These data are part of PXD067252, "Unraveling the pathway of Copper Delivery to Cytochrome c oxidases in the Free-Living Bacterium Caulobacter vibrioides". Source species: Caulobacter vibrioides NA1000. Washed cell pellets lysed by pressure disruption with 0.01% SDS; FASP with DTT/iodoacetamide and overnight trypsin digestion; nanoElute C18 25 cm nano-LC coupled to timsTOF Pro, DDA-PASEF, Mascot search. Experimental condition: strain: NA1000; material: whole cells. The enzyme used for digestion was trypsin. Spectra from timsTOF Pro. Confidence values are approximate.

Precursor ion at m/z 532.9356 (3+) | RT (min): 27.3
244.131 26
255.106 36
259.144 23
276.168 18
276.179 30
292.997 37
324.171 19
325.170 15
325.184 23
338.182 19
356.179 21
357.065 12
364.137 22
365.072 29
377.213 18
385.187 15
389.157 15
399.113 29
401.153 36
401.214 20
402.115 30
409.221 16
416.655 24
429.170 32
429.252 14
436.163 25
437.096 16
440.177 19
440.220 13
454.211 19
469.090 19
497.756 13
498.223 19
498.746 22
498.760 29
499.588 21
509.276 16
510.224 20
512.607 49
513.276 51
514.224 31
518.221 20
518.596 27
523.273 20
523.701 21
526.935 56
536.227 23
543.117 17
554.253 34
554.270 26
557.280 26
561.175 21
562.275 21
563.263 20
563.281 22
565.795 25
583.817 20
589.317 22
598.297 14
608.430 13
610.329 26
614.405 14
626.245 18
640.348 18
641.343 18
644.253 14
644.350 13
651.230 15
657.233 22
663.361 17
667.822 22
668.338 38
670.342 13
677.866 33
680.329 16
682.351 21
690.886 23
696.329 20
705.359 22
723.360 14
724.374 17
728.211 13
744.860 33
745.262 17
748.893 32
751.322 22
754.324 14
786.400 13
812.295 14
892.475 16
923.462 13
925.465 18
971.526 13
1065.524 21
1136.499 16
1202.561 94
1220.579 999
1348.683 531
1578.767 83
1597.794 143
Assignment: TFKPERDGLFC[+57.0215]AR
Assignment confidence: 90%
Calculated mass: 1595.7878 Da
Mass error: -1.8 ppm
Share of listed intensity explained: 47%
Bonds covered: 5 of 12
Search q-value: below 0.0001
From protein: DNA-directed RNA polymerase subunit beta' (rpoC, Q9AAU1)
Order not fixed by the main ion series: T1-F2, R6-D7, G8-R13
Peak labels: 276.17: internal FK, 377.21: b3, 389.16: y3-NH3, 497.76: y8 2+, 526.94: parent-H2O 3+, 536.23: y4-NH3, 562.28: y9 2+, 667.82: b11-NH3 2+, 668.34: internal PERDGL, 723.36: y6, 1202.56: y10-H2O, 1220.58: y10, 1348.68: y11